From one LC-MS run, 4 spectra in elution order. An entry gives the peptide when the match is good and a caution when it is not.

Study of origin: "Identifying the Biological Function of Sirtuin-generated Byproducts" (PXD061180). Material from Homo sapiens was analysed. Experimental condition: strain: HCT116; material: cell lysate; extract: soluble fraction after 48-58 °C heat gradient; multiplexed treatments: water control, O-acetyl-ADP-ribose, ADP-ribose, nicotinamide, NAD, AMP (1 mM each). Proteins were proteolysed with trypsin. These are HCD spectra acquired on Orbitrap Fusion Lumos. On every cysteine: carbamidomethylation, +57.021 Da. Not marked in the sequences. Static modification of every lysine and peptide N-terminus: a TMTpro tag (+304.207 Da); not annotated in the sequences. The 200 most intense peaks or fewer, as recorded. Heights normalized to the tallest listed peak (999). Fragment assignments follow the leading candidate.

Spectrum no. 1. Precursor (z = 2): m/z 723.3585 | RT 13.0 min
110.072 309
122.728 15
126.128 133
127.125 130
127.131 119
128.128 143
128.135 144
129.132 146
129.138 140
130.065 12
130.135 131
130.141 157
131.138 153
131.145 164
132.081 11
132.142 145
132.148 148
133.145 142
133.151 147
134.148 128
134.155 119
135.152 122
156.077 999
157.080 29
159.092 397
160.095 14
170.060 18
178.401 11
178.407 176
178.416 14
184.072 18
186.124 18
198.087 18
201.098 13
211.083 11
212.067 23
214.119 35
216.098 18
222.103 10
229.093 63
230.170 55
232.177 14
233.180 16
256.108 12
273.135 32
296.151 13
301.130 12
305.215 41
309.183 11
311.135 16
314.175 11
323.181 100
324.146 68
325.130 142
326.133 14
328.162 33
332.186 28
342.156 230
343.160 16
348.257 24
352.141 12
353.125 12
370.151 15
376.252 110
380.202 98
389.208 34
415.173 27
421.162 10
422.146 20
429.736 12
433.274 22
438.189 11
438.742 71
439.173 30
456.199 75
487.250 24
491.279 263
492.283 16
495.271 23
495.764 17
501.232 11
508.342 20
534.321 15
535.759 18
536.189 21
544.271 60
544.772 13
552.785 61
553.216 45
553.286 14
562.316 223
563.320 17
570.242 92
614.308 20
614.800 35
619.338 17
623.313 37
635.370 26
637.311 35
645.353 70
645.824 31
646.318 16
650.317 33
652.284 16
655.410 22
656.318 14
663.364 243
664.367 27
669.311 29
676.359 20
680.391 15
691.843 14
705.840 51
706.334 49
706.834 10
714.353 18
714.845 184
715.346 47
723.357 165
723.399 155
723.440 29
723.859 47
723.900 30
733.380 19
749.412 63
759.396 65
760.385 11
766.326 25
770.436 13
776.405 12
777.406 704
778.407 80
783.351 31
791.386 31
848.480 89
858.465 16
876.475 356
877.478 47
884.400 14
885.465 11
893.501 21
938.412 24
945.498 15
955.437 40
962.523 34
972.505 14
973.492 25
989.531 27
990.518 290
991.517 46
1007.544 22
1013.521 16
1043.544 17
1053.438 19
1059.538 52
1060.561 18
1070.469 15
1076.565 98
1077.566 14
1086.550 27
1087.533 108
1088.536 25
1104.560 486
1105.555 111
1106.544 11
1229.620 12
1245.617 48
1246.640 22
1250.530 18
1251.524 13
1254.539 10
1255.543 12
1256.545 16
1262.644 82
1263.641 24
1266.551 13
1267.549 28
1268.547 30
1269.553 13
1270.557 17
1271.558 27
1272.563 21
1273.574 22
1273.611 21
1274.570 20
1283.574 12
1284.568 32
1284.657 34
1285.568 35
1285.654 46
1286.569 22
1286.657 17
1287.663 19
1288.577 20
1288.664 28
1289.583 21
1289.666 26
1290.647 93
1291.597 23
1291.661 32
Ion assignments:
imm. H	110.072
reporter	126.128
reporter	127.125
reporter	127.131
reporter	128.128
reporter	128.135
reporter	129.132
reporter	129.138
reporter	130.135
reporter	130.141
reporter	131.138
reporter	131.145
reporter	132.142
reporter	132.148
reporter	133.145
reporter	133.151
reporter	134.148
reporter	134.155
reporter	135.152
y1	156.077
y1 isotope	157.080
imm. W	159.092
imm. W isotope	160.095
int(NV-CO)	186.124
int(TN-H2O)	198.087
int(NN-CO)	201.098
int(NV)	214.119
int(TN)	216.098
int(NN)	229.093
int(NW-CO)	273.135
int(NW)	301.130
tag ion	305.215
y2-H2O	324.146
int(NVN)	328.162
y2	342.156
y2 isotope	343.160
a1	348.257
b1	376.252
int(NNW)	415.173
y3-H2O	438.189
y3-NH3	439.173
y3	456.199
b2	491.279
b2 isotope	492.283
a3	534.321
y4-NH3	553.216
b3	562.316
b3 isotope	563.320
y4	570.242
a4	635.370
b4-H2O	645.353
y5-NH3	652.284
b4	663.364
b4 isotope	664.367
y5	669.311
precursor-H2O 2+	714.353
precursor-NH3 2+	714.845
precursor-NH3 2+ isotope	715.346
precursor 2+	723.357
precursor 2+ isotope	723.859
a5	749.412
b5-H2O	759.396
b5-NH3	760.385
y6-NH3	766.326
b5	777.406
b5 isotope	778.407
y6	783.351
a6	848.480
b6-H2O	858.465
b6	876.475
b6 isotope	877.478
y7	884.400
y8-NH3	938.412
y8	955.437
a7	962.523
b7-H2O	972.505
b7-NH3	973.492
b7	990.518
b7 isotope	991.517
y9-NH3	1053.438
y9	1070.469
a8	1076.565
a8 isotope	1077.566
b8-H2O	1086.550
b8-NH3	1087.533
b8-NH3 isotope	1088.536
b8	1104.560
b8 isotope	1105.555
a9	1262.644
a9 isotope	1263.641
b9-NH3	1273.611
b9	1290.647
b9 isotope	1291.661
Sequence: ADATNVNNWH
Confidence: 0.99
Calculated mass: 1444.7020 Da | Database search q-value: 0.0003 | Source protein: Activator of 90 kDa heat shock protein ATPase homolog 1 (AHSA1, O95433) | Observed mass: 1444.702 Da | Order taken from the database: none

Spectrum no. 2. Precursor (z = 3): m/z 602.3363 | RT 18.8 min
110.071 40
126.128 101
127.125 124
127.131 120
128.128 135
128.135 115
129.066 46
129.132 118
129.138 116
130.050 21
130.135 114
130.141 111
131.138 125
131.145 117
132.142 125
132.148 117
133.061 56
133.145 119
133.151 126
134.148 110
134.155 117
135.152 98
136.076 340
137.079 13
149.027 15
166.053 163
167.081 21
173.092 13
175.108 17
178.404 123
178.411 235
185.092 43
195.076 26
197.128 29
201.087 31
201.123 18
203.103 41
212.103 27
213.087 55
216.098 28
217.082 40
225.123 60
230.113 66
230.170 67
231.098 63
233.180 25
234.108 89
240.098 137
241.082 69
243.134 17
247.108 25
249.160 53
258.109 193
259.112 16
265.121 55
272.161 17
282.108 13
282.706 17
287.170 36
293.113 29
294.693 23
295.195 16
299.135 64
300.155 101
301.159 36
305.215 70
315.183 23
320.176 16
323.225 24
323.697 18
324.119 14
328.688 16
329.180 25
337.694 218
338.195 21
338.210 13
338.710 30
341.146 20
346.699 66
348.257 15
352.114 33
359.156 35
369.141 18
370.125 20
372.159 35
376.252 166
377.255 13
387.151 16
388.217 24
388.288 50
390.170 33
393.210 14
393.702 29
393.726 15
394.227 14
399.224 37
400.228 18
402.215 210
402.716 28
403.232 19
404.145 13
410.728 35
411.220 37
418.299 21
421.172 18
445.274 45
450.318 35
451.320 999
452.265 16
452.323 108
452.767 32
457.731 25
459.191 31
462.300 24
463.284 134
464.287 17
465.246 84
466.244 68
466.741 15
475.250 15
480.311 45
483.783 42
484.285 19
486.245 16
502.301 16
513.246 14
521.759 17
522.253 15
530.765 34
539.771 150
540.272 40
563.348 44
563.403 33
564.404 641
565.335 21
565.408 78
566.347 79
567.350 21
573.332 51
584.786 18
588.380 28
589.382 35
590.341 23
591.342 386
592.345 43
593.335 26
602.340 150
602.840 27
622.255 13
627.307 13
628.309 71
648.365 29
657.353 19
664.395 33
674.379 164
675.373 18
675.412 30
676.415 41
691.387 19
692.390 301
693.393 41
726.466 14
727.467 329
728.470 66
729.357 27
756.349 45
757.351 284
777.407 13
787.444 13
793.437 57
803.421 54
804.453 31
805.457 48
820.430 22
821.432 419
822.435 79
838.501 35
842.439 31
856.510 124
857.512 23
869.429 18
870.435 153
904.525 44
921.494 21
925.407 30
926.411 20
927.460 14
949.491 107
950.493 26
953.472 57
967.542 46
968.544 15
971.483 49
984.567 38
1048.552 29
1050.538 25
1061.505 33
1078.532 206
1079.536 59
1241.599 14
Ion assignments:
reporter	126.128
reporter	127.125
reporter	127.131
reporter	128.128
reporter	128.135
reporter	129.132
reporter	129.138
reporter	130.135
reporter	130.141
reporter	131.138
reporter	131.145
reporter	132.142
reporter	132.148
reporter	133.145
reporter	133.151
reporter	134.148
reporter	134.155
reporter	135.152
imm. Y	136.076
imm. Y isotope	137.079
int(TE-CO)	203.103
int(QT-H2O)	212.103
int(TE-H2O)	213.087
int(SQ)	216.098
int(QT)	230.113
int(TE)	231.098
int(EQ-H2O)	240.098
int(EQ)	258.109
int(EQ) isotope	259.112
int(EY-CO)	265.121
y2 2+	282.706
int(EY)	293.113
tag ion	305.215
int(QTE-H2O)	341.146
a1	348.257
int(QTE)	359.156
int(EQE-H2O)	369.141
b1	376.252
b1 isotope	377.255
int(EQE)	387.151
int(QEY)	421.172
b2-H2O	445.274
y1	451.320
y1 isotope	452.323
b2	463.284
b2 isotope	464.287
y5-H2O 2+	483.783
y5-H2O 2+ isotope	484.285
a3	563.348
y2	564.404
y2 isotope	565.408
b3-H2O	573.332
b3	591.342
b3 isotope	592.345
precursor 3+	602.340
a4	664.395
b4-H2O	674.379
b4	692.390
b4 isotope	693.393
y3	727.467
y3 isotope	728.470
a5	793.437
b5-H2O	803.421
b5	821.432
b5 isotope	822.435
y4-H2O	838.501
y4	856.510
y4 isotope	857.512
a6	921.494
b6	949.491
b6 isotope	950.493
y5-NH3	967.542
y5-NH3 isotope	968.544
y5	984.567
a7	1050.538
b7-NH3	1061.505
b7	1078.532
b7 isotope	1079.536
b8	1241.599
Sequence: ASQTEQEYLK
Confidence: 0.99
Calculated mass: 1803.9864 Da | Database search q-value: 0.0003 | Source protein: Protein SAAL1 (SAAL1, Q96ER3) | Observed mass: 1803.987 Da | Order taken from the database: none

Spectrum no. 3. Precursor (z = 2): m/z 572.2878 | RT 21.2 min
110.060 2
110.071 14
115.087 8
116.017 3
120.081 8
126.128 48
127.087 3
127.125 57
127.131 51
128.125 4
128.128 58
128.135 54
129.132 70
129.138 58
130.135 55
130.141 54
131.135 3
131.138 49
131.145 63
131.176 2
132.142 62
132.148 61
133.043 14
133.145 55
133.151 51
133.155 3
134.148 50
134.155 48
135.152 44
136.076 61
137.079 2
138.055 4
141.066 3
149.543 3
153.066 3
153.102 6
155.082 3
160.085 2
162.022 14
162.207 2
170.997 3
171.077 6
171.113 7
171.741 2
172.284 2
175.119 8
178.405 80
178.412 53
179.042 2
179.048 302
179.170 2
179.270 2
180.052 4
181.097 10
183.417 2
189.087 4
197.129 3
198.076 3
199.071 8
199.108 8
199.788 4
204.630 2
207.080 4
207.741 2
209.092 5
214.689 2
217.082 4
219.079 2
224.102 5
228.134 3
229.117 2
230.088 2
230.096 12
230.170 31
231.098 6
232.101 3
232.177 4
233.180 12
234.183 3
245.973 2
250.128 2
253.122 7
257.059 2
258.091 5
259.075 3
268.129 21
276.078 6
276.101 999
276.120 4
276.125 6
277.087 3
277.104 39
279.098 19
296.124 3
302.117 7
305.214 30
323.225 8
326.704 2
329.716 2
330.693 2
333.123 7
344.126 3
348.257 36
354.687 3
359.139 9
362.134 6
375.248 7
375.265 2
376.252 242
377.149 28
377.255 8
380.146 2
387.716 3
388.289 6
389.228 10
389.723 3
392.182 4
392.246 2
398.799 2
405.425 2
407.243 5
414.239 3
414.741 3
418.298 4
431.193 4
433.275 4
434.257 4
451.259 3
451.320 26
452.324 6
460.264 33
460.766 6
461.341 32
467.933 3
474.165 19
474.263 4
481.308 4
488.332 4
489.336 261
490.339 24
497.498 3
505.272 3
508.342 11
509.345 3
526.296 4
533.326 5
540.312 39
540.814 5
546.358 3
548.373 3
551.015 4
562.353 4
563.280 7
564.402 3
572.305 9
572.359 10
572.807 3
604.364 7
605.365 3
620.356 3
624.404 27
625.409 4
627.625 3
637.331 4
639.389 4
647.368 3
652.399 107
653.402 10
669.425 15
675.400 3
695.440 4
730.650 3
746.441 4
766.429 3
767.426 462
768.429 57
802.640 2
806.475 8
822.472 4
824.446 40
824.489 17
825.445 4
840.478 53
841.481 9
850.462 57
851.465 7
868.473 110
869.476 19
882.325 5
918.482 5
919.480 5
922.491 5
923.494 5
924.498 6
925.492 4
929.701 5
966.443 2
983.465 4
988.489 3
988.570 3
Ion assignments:
reporter	126.128
reporter	127.125
reporter	127.131
reporter	128.125
reporter	128.128
reporter	128.135
reporter	129.132
reporter	129.138
reporter	130.135
reporter	130.141
reporter	131.135
reporter	131.138
reporter	131.145
reporter	132.142
reporter	132.148
imm. C(cam)	133.043
reporter	133.145
reporter	133.151
reporter	133.155
reporter	134.148
reporter	134.155
reporter	135.152
imm. Y	136.076
imm. Y isotope	137.079
int(TP-CO)	171.113
y1	179.048
y1 isotope	180.052
int(TP-H2O)	181.097
int(DT-CO)	189.087
int(DT-H2O)	199.071
int(TP)	199.108
int(DT)	217.082
y2-H2O	258.091
y2	276.101
int(YD)	279.098
tag ion	305.214
a1	348.257
y3-H2O	359.139
int(YDT-H2O)	362.134
b1	376.252
y3	377.149
b1 isotope	377.255
int(YDT)	380.146
int(IYD)	392.182
a2	461.341
y4-H2O	474.165
b2	489.336
b2 isotope	490.339
precursor-H2O 2+	563.280
a3	624.404
a3 isotope	625.409
b3	652.399
b3 isotope	653.402
b4	767.426
b4 isotope	768.429
a5	840.478
a5 isotope	841.481
b5-H2O	850.462
b5-H2O isotope	851.465
b5	868.473
b5 isotope	869.476
Sequence: AIYDTPC
Confidence: 0.99
Calculated mass: 1142.5603 Da | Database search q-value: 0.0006 | Source protein: 26S proteasome non-ATPase regulatory subunit 12 (PSMD12, O00232) | Observed mass: 1142.561 Da | Order taken from the database: none

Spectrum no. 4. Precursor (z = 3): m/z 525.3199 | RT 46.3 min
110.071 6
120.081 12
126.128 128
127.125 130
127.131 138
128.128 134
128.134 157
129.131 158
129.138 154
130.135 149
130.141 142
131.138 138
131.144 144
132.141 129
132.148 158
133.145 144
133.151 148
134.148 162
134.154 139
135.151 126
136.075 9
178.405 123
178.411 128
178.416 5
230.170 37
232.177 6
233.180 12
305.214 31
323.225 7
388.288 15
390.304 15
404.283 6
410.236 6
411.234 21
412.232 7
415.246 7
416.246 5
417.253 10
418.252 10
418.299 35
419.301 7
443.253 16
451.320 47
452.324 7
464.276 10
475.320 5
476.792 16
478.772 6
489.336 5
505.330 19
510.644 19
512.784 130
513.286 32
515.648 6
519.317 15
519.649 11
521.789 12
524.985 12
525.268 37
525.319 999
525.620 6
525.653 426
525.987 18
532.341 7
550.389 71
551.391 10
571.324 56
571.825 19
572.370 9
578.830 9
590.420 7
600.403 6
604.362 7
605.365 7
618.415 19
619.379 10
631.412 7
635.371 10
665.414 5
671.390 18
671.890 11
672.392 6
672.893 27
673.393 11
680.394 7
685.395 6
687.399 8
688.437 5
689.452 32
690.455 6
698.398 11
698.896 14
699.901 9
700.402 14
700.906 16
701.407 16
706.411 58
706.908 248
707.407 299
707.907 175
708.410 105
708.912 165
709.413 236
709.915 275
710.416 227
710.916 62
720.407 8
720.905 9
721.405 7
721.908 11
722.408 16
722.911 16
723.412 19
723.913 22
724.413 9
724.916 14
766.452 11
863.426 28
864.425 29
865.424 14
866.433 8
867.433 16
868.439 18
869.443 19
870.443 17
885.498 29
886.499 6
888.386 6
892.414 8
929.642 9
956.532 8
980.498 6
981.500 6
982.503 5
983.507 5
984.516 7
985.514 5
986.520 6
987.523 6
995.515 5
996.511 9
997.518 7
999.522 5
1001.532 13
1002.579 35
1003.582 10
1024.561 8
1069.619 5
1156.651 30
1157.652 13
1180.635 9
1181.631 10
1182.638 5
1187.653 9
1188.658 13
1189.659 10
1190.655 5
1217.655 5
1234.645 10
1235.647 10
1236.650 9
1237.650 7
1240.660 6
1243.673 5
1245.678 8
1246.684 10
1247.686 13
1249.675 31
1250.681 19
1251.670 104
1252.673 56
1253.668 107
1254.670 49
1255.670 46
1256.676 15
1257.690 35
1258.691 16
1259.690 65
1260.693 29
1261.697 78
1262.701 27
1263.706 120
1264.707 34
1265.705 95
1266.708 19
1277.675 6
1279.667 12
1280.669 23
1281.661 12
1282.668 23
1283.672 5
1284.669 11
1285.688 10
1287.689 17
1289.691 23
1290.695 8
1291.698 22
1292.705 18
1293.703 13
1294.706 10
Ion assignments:
reporter	126.128
reporter	127.125
reporter	127.131
reporter	128.128
reporter	128.134
reporter	129.131
reporter	129.138
reporter	130.135
reporter	130.141
reporter	131.138
reporter	131.144
reporter	132.141
reporter	132.148
reporter	133.145
reporter	133.151
reporter	134.148
reporter	134.154
reporter	135.151
tag ion	305.214
a1	390.304
b1	418.299
b1 isotope	419.301
y5 2+	443.253
y1	451.320
y1 isotope	452.324
y6 2+	478.772
b2	505.330
precursor-H2O 3+	519.317
precursor-H2O 3+ isotope	519.649
precursor 3+	525.319
precursor 3+ isotope	525.653
precursor 3+ 2nd isotope	525.987
y2	550.389
y2 isotope	551.391
y8 2+	578.830
a3	590.420
b3-H2O	600.403
b3	618.415
y3	687.399
b4	689.452
b4 isotope	690.455
y5	885.498
y5 isotope	886.499
y6	956.532
b7	1024.561
y7	1069.619
y8	1156.651
y8 isotope	1157.652
Sequence: ISLAPTDVK with a sodium ion in place of a proton (+21.982 Da); the site is not settled
Confidence: 0.40
Observed mass: 1572.938 Da